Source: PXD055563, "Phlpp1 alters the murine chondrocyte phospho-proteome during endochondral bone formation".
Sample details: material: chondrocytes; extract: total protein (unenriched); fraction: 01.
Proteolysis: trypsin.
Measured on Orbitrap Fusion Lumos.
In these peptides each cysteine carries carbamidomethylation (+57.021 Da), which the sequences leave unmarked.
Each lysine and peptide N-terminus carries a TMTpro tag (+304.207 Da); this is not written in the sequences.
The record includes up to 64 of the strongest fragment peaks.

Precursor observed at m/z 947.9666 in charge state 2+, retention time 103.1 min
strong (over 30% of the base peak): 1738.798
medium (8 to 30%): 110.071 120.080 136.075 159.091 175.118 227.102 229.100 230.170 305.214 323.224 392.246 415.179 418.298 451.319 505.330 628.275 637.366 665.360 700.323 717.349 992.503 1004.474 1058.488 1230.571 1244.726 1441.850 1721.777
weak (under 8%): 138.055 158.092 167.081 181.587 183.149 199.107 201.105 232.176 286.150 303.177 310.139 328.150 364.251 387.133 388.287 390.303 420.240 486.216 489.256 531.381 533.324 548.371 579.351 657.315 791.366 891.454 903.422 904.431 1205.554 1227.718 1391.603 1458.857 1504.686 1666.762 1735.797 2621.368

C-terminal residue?
The residue is arginine (R).

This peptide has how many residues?
A total of 13 residues.

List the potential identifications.
SLCPETWPMWAGR, probability 99%

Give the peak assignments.
y1-NH3 158.092; imm W 159.091; y1 175.118; y3-NH3 286.150; y3 303.177; intact tag 305.214; internal PET-H2O 310.139; internal PET 328.150; a1 364.251; internal CPE 387.133; b1 392.246; internal WPM 415.179; internal PMWA 486.216; y4 489.256; b2 505.330; a3 637.366; b3 665.360; y6-NH3 700.323; y6 717.349; b5 891.454; y7 903.422; b6 992.503; y8 1004.474; y10 1230.571

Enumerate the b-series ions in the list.
b1, b2, b3, b5 and b6.

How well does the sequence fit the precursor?
By calculation the m/z is 947.9668, which means an error of -0.2 ppm.